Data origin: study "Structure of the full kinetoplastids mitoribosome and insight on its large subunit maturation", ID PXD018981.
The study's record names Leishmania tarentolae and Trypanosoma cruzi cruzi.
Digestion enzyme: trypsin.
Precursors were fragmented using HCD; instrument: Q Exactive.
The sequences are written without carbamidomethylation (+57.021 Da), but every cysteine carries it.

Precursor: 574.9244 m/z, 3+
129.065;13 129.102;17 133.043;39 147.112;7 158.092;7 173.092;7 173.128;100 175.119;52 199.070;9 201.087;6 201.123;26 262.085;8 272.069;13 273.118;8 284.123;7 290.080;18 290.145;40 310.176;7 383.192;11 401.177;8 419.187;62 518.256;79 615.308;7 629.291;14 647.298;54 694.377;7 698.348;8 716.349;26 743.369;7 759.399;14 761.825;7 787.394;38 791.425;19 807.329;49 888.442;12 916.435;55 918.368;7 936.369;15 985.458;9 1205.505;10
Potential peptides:
1. SLERETAECEVEDR | very strong
Elemental formula: C67H111N21O30S
Monoisotopic mass: 1721.7526 Da
Precursor mass error: -0.7 ppm
Bond coverage: 10 of 13
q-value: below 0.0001
Protein's organism: Leishmania tarentolae
Neutral mass: 1721.751 Da
Order not fixed by the main ion series: S1-L2, E3-E5
Explained peaks: immonium C(cam) at 133.043, y1-NH3 at 158.092, internal TA at 173.092, a2 at 173.128, y1 at 175.119, internal AE at 201.087, b2 at 201.123, internal EC-CO at 262.085, internal EC-H2O at 272.069, y2-NH3 at 273.118, internal EC at 290.080, y2 at 290.145, y3-H2O at 401.177, y3 at 419.187, y4 at 518.256, b5 at 615.308, y5-H2O at 629.291, y5 at 647.298, b6-H2O at 698.348, b6 at 716.349, a7 at 759.399, y12²⁺ at 761.825, b7 at 787.394, y6 at 807.329, a8 at 888.442, b8 at 916.435, y7-H2O at 918.368, y7 at 936.369, b10 at 1205.505